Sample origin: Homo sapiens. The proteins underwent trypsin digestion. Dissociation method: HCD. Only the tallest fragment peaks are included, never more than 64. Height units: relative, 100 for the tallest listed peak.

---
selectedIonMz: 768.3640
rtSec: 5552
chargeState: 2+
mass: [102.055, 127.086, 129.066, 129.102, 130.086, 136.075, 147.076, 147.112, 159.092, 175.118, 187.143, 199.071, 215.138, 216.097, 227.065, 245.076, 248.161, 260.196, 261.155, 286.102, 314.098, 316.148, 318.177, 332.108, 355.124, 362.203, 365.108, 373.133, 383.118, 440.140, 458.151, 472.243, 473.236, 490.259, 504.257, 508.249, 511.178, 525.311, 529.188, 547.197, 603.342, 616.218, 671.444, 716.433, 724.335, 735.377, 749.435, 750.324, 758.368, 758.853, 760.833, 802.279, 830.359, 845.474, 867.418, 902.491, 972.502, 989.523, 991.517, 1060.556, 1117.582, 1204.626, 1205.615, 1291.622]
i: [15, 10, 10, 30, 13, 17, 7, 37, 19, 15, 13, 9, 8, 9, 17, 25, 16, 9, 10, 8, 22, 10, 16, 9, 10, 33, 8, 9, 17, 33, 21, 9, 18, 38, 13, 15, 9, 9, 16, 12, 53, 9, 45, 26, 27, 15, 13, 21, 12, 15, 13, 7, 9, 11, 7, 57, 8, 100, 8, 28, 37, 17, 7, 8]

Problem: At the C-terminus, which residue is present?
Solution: Lysine (K).

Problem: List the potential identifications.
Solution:
1) EDSSGASGEILQNTK, 99%

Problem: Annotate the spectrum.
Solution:
* 102.055 = a1
* 129.066 = internal GA
* 129.102 = y1-18
* 130.086 = y1-17
* 147.112 = y1
* 216.097 = internal NT
* 227.065 = b2-18
* 245.076 = b2
* 248.161 = y2
* 314.098 = b3-18
* 332.108 = b3
* 362.203 = y3
* 458.151 = b5-18
* 472.243 = y4-18
* 473.236 = y4-17
* 490.259 = y4
* 529.188 = b6-18
* 547.197 = b6
* 603.342 = y5
* 616.218 = b7-18
* 716.433 = y6
* 802.279 = b9-18
* 845.474 = y7
* 902.491 = y8
* 972.502 = y9-17
* 989.523 = y9
* 1060.556 = y10
* 1117.582 = y11
* 1204.626 = y12

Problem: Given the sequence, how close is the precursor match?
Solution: Computed m/z 768.3628, giving +1.5 ppm error.

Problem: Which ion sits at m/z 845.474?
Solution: The peak at m/z 845.474 belongs to y7, i.e. the last 7 residues (EILQNTK), charge 1+.

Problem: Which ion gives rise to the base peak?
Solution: Ion: y9. m/z: 989.523. Corresponds to the last 9 residues (SGEILQNTK), charge 1+.

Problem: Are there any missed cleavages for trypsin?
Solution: No missed sites.